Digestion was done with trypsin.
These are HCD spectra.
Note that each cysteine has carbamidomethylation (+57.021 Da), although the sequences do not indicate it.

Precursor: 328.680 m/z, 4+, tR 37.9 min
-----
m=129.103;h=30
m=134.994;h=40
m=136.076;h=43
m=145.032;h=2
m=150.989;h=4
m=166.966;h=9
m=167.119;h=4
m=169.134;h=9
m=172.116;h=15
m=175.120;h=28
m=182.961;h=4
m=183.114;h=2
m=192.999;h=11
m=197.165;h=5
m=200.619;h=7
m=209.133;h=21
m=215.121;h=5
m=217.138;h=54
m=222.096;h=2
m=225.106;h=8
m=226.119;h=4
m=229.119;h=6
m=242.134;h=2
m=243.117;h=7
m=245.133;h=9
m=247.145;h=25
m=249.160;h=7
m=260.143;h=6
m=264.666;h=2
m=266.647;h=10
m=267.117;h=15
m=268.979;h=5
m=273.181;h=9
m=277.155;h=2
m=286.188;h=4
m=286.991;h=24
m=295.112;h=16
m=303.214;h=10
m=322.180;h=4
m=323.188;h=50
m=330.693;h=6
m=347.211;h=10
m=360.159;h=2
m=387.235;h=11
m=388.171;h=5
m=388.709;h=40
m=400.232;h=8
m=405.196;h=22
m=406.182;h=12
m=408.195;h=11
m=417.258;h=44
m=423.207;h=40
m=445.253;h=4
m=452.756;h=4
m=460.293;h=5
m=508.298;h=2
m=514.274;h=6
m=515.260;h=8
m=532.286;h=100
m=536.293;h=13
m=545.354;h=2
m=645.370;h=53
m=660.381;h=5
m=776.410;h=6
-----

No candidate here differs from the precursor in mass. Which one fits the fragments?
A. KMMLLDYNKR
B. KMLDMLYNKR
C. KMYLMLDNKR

Chosen: C (KMYLMLDNKR). How many b and y ions does each candidate match? 5 for A, 6 for B and 14 for C.

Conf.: 0.99
Ions assigned: 136.076 = Imm-Y | 175.120 = y1 | 200.619 = y3-NH3^2 | 209.133 = y3^2 | 217.138 = int. LM-CO | 229.119 = int. LD | 242.134 = b2-H2O | 243.117 = b2-NH3 | 245.133 = int. LM | 249.160 = int. YL-CO | 260.143 = b2 | 266.647 = y4^2 | 267.117 = int. MY-CO | 277.155 = int. YL | 286.188 = y2-NH3 | 295.112 = int. MY | 303.214 = y2 | 323.188 = y5^2 | 360.159 = int. MLD | 388.709 = y6^2 | 400.232 = y3-NH3 | 405.196 = b3-H2O | 406.182 = b3-NH3 | 408.195 = int. MYL | 417.258 = y3 | 423.207 = b3 | 445.253 = y7^2 | 508.298 = a4 | 514.274 = y4-H2O | 515.260 = y4-NH3 | 532.286 = y4 | 536.293 = b4 | 645.370 = y5 | 776.410 = y6